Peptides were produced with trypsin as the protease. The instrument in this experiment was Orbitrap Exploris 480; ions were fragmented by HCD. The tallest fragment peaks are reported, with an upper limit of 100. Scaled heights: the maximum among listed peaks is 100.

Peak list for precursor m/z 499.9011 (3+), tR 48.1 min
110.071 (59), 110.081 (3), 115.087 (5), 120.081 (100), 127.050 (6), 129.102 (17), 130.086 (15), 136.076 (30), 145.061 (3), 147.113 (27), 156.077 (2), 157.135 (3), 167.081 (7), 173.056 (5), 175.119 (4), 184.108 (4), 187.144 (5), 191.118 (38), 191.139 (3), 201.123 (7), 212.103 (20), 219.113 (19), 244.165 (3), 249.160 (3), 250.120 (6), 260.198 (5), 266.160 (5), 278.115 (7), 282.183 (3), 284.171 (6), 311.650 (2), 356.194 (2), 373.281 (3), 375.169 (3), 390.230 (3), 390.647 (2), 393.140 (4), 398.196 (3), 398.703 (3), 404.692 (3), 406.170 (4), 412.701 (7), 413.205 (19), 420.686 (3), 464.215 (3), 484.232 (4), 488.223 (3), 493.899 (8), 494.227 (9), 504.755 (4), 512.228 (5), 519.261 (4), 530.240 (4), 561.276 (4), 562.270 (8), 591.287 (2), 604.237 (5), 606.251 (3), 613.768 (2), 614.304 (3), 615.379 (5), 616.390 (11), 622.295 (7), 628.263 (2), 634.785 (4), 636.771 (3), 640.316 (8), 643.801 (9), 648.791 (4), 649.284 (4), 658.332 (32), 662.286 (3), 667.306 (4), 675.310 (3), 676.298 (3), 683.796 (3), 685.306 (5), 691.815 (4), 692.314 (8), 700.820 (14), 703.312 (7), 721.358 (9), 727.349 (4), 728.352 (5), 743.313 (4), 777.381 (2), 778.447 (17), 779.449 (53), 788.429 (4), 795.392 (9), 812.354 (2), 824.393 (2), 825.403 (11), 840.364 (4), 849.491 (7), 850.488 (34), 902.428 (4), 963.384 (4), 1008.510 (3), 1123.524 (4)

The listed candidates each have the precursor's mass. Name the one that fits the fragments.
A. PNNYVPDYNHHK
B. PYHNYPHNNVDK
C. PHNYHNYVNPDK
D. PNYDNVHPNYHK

Answer: D
b and y ions matched in the spectrum: 6 for A, 4 for B, 5 for C and 19 for D.

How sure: confident, 99%
Annotation: 110.071 imm H; 658.332 y5; 136.076 imm Y; 147.113 y1; 212.103 b2; 129.102 y1-18; 130.086 y1-17; 700.820 y11^2+; 795.392 y6; 643.801 y10^2+; 494.227 precursor-17^3+; 493.899 precursor-18^3+; 692.314 y11-17^2+; 562.270 y9^2+; 703.312 b6; 284.171 y2; 512.228 internal-HPNY; 266.160 y2-18; 604.237 b5; 184.108 a2; 1123.524 y9; 393.140 internal-NYD; 840.364 b7; 504.755 y8^2+; 691.815 y11-18^2+; 561.276 y4; 398.196 y6^2+; 375.169 b3; 676.298 b11^2+; 675.310 a6; 420.686 b7^2+; 1008.510 y8